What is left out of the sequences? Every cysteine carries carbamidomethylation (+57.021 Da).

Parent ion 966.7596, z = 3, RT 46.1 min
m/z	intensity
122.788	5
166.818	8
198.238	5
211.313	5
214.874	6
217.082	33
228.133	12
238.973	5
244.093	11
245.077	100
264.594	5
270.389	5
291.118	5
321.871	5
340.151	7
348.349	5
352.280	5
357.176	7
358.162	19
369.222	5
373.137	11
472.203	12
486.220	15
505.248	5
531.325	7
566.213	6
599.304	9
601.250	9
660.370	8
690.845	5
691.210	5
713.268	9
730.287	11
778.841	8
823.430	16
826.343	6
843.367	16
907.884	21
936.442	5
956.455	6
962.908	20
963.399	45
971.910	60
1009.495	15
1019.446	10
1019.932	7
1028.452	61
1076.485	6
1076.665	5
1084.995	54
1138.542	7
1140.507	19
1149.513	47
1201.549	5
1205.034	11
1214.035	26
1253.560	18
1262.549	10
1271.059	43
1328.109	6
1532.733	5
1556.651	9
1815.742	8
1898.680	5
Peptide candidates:
#1 DELNEELIQEESSEDEGEYEEVRK - 0.99
Mods: none
Calculated mass: 2897.2574 Da
Cleavages seen: 15 of 23
Species: Homo sapiens
Observed mass: 2897.257 Da
Residues the ladder does not order: D1-E2, S12-E14, G17-E18, E21-K24
Peaks accounted for: y4 = 531.325 | y5 = 660.370 | y6 = 823.430 | y8 = 1009.495 | y8²⁺ = 505.248 | y9 = 1138.542 | y10 = 1253.560 | y13 = 1556.651 | y13²⁺ = 778.841 | y15²⁺ = 907.884 | y16²⁺ = 971.910 | y17²⁺ = 1028.452 | y18²⁺ = 1084.995 | y19²⁺ = 1149.513 | y20²⁺ = 1214.035 | y21²⁺ = 1271.059 | b2 = 245.077 | b3 = 358.162 | b4 = 472.203 | b5 = 601.250 | b6 = 730.287 | b7 = 843.367 | b8 = 956.455 | y16-H2O²⁺ = 962.908 | y16-NH3²⁺ = 963.399 | y17-H2O²⁺ = 1019.446 | y17-NH3²⁺ = 1019.932 | y18-NH3²⁺ = 1076.485 | y19-H2O²⁺ = 1140.507 | y20-H2O²⁺ = 1205.034 | y21-NH3²⁺ = 1262.549 | b3-H2O = 340.151 | b6-NH3 = 713.268 | b7-NH3 = 826.343 | a2 = 217.082 | int LN = 228.133 | int NE = 244.093 | int ELN = 357.176 | int NEE = 373.137 | int ELNE = 486.220

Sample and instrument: The material is from Homo sapiens. Sample conditions: clinical group: histologically normal; time: adult; material: adrenal gland; extract: basic reversed-phase peptide fractionation; method: basic reversed-phase fractionation, LTQ Orbitrap Velos; fraction: 36. The sample was digested using trypsin. Fragmentation was done with HCD.